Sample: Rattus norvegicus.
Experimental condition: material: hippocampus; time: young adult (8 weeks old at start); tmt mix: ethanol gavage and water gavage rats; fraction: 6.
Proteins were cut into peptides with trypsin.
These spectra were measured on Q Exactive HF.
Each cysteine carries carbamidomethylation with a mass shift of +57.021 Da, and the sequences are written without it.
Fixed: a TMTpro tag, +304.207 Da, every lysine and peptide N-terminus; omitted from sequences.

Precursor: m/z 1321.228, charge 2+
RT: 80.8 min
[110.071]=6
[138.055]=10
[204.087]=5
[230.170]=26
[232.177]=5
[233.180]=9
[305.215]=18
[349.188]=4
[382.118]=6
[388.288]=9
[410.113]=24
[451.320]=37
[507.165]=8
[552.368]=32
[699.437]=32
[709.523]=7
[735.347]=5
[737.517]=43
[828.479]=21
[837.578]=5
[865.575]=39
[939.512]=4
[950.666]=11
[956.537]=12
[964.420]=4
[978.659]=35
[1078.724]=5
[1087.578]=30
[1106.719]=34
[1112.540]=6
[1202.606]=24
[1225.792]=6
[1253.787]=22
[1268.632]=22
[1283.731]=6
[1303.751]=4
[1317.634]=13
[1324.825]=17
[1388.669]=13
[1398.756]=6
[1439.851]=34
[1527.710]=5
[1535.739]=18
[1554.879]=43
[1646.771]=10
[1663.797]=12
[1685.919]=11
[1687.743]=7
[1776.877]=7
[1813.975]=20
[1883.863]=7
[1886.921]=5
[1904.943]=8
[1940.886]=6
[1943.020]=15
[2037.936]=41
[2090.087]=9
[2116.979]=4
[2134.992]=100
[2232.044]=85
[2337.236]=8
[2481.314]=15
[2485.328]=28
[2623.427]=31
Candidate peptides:
* KQIQFADDMQEFTK (99%)
Monoisotopic mass: 2640.4403 Da | Species: Rattus norvegicus | Neutral mass: 2640.441 Da | Order not shown by the fragments: none
Peak identities:
305.215 intact tag
451.320 y1+
552.368 y2+
699.437 y3+
709.523 a1+
737.517 b1+
828.479 y4+
837.578 a2+
865.575 b2+
939.512 y5-NH3+
950.666 a3+
956.537 y5+
978.659 b3+
1078.724 a4+
1087.578 y6+
1106.719 b4+
1202.606 y7+
1225.792 a5+
1253.787 b5+
1317.634 y8+
1324.825 b6+
1388.669 y9+
1439.851 b7+
1535.739 y10+
1554.879 b8+
1646.771 y11-NH3+
1663.797 y11+
1685.919 b9+
1776.877 y12+
1813.975 b10+
1886.921 y13-H2O+
1904.943 y13+
1943.020 b11+
2090.087 b12+